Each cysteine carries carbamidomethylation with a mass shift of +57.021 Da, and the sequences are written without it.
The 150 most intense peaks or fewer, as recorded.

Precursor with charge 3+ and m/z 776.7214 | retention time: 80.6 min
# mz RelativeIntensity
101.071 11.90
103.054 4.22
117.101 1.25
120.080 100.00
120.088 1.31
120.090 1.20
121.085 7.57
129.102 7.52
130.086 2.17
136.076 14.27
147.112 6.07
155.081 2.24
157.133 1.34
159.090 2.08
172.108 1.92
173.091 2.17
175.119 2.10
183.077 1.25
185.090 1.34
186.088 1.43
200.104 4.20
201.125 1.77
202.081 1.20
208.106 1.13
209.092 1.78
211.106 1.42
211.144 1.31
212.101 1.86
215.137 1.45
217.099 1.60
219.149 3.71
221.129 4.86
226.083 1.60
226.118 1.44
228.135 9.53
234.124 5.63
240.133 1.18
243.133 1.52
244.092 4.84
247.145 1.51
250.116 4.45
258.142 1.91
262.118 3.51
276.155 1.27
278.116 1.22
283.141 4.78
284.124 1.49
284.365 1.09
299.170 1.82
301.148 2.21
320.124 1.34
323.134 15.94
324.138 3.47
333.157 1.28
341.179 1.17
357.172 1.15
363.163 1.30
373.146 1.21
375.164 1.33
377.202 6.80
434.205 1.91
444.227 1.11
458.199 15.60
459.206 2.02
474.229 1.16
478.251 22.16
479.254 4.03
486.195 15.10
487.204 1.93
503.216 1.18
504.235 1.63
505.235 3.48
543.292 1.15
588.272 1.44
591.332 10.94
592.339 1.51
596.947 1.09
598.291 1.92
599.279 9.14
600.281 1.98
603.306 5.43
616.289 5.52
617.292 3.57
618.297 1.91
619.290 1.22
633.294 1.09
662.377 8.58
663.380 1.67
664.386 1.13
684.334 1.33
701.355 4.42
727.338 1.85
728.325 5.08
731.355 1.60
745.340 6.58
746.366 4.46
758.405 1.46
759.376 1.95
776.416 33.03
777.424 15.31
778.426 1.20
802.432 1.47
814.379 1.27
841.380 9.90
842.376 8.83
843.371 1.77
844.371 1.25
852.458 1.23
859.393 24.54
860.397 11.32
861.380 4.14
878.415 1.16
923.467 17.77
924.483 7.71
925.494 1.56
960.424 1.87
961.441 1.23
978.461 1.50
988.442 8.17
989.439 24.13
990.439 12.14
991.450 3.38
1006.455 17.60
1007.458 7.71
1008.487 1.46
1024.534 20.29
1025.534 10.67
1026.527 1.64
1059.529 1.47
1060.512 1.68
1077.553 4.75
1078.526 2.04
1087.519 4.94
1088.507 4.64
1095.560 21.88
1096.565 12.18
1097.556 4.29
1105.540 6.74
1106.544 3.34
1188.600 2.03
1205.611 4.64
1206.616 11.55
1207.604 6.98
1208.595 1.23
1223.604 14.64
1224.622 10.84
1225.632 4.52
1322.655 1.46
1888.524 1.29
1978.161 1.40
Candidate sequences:
1. QPNYLENFVQATFNALTTEK (almost certain)
Molecular formula: C105H158N26O34
Calculated mass: 2327.1434 Da
Mass error: -0.4 ppm
Share of listed intensity explained: 75%
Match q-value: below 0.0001
Order taken from the database: Q1-P2, N3-Y4, L5-E6, F13-N14
Labelled peaks: imm F 120.080 | b7 859.393 | b8-NH3 989.439 | y4 478.251 | y10 1095.560 | y9 1024.534 | y8 923.467 | b8 1006.455 | b3-NH3 323.134 | b4-NH3 486.195 | y11 1223.604 | imm Y 136.076 | y10 iso1 1096.565 | b8-NH3 iso1 990.439 | a1 101.071 | y11-NH3 1206.616 | b7 iso1 860.397 | y5 591.332 | y9 iso1 1025.534 | b7-H2O 841.380 | internal-VQ 228.135 | b5-NH3 599.279 | b7-H2O iso1 842.376 | y6 662.377 | b8-H2O 988.442 | b8 iso1 1007.458 | imm F iso1 121.085 | y1-H2O 129.102 | y3 377.202 | b9 1105.540 | b6 745.340 | y1 147.112 | internal-NF-CO 234.124 | y11-H2O 2+ 603.306 | b6-NH3 728.325 | b9-H2O 1087.519 | internal-EN 244.092 | internal-QAT-H2O 283.141 | y10-H2O 1077.553 | y11-H2O 1205.611 | b9-NH3 1088.507 | internal-QA 200.104 | y4 iso1 479.254 | internal-FV-CO 219.149 | internal-PNYLE 617.292 | internal-NF 262.118 | b3-NH3 iso1 324.138 | b8-NH3 iso2 991.450 | b9 iso1 1106.544 | internal-AT-H2O 155.081 | internal-QAT 301.148 | y1-NH3 130.086 | internal-AT 173.091 | y10-NH3 1078.526 | b5-NH3 iso1 600.281 | y7-NH3 759.376 | b5-H2O 598.291 | internal-QA-CO 172.108 | y2-H2O 258.142 | internal-PNYLE iso1 618.297 | internal-ATFN 434.205 | internal-PN 212.101 | b6-H2O 727.338 | internal-VQA 299.170 | b2-NH3 209.092 | y6 iso1 663.380 | internal-EN-H2O 226.083 | internal-LE 243.133 | y5 iso1 592.339 | internal-FV 247.145 | a8 978.461 | y7-H2O 758.405 | internal-LT 215.137 | b2 226.118 | internal-NA 186.088 | internal-PNY 375.164 | internal-TFN 363.163 | internal-FNA 333.157 | y2 276.155 | b4 503.216 | internal-LEN 357.172 | y6 iso2 664.386 | b2-H2O 208.106

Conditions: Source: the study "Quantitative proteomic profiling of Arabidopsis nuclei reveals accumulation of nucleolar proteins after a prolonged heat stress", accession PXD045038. Sample from Arabidopsis thaliana. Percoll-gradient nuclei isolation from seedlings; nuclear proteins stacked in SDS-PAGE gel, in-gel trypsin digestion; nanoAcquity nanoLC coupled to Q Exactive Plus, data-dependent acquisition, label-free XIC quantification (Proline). Sample details: strain: Col-0; material: seedling nuclei; time: 15-day-old seedlings; medium: MS medium with 1% sucrose; extract: nuclear protein extract. The enzyme used for digestion was trypsin. The mass spectrometer used for acquisition was Q Exactive Plus.